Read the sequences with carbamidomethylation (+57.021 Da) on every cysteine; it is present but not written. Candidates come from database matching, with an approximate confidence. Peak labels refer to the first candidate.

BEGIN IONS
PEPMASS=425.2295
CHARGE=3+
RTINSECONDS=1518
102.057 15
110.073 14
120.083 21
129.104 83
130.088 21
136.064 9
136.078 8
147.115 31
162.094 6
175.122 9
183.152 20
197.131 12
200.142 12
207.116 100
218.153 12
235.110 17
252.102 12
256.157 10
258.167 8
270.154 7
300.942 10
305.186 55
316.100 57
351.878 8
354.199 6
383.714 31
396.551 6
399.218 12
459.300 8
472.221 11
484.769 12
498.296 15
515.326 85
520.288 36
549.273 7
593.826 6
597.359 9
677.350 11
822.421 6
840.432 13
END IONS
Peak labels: 147.115 y1; 218.153 y2; 459.300 y4; 840.432 y7; 484.769 y8²⁺; 520.288 y9²⁺; 593.826 y10²⁺; 235.110 b2; 549.273 b5; 472.221 b8²⁺; 129.104 y1-H2O; 130.088 y1-NH3; 200.142 y2-H2O; 354.199 y6-H2O²⁺; 822.421 y7-H2O; 207.116 a2; 102.057 Imm-E; 110.073 Imm-H; 120.083 Imm-F
Call: SFAKDEHQLAK
Chance of being right: 99%
Lower-ranked matches: none
Mods: none
Calculated mass: 1272.6463 Da
Precursor mass error: +16.0 ppm
Intensity explained: 52%
Bond coverage: 9 of 10
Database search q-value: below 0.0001
Protein: N-acetyltransferase domain-containing protein (CKN69_06525, A0A7Z8D013)
Protein positions: 33-43
Neutral mass: 1272.667 Da
Order not fixed by the main ion series: E6-H7

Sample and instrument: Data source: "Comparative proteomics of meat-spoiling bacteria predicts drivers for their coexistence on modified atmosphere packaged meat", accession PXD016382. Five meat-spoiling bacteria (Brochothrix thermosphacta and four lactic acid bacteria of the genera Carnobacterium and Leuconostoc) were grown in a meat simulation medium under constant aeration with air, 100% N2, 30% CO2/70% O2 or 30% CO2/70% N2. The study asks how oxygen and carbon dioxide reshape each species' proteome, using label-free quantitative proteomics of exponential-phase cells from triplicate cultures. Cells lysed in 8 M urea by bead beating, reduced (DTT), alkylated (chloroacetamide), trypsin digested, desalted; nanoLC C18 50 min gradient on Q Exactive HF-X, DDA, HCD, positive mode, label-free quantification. The sample: material: bacterial cells; medium: meat simulation medium; time: exponential growth phase. Protein cleavage by trypsin. MS2 spectra: HCD, acquired on Q Exactive HF-X.